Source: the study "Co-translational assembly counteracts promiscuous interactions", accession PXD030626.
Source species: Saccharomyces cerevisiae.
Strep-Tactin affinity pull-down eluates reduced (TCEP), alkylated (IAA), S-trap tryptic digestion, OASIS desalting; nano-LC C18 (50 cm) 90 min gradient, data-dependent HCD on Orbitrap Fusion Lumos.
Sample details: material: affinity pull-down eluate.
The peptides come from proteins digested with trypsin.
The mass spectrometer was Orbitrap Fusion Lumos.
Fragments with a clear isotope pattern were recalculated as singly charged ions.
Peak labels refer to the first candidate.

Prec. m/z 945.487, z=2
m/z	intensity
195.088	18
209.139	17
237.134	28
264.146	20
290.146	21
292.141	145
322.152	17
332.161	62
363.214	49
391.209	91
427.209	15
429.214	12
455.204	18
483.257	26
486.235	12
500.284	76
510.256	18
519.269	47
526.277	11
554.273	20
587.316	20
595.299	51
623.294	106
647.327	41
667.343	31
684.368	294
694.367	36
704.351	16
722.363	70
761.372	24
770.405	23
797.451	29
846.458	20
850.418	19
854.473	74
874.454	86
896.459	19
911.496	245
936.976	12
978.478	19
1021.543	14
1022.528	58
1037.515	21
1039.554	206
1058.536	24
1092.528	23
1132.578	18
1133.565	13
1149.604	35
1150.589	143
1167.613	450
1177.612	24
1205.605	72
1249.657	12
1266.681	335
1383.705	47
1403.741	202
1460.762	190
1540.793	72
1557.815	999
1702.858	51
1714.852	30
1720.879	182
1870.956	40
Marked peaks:
y2 290.146
y4-NH3 483.257
y4 500.284
a6 694.367
b6-H2O 704.351
b6 722.363
b7 850.418
precursor-NH3(2+) 936.976
b8 978.478
Ranked matches:
1) QHQVQTQQQRQIPDR: 75%
Observed mass: 1888.959 Da